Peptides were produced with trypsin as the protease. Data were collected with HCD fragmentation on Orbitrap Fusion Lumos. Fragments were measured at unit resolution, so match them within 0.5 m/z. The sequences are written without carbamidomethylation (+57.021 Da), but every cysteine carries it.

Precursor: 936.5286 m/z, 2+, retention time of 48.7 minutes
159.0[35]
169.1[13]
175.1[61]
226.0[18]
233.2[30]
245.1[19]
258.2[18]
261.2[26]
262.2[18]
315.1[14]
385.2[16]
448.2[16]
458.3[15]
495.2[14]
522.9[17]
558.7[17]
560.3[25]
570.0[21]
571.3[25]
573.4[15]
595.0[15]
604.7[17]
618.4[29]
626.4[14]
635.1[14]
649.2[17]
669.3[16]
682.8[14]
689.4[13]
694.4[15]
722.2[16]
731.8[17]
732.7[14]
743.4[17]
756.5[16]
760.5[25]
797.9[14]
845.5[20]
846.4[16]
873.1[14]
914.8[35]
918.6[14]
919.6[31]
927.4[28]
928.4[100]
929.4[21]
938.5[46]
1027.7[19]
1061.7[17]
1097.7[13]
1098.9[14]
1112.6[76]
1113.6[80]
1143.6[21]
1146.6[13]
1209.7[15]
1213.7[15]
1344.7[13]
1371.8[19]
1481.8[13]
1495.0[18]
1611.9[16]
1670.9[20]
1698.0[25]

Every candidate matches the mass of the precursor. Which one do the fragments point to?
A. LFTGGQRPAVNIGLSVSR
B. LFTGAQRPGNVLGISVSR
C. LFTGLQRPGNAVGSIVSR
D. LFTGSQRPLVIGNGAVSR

The answer is A. The b and y ion matches total 17 for A, 12 for B, 7 for C and 7 for D.

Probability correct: 99%
Interpreted peaks: 1112.6 is y11+; 175.1 is y1+; 233.2 is a2+; 618.4 is y6+; 261.2 is b2+; 1698.0 is b17+; 760.5 is b7+; 571.3 is b11++; 845.5 is y8+; 1027.7 is b10+; 262.2 is y2+; 1495.0 is b15-NH3+; 743.4 is b7-NH3+; 1611.9 is y16+; 448.2 is y4+; 458.3 is b5-H2O+; 635.1 is y12++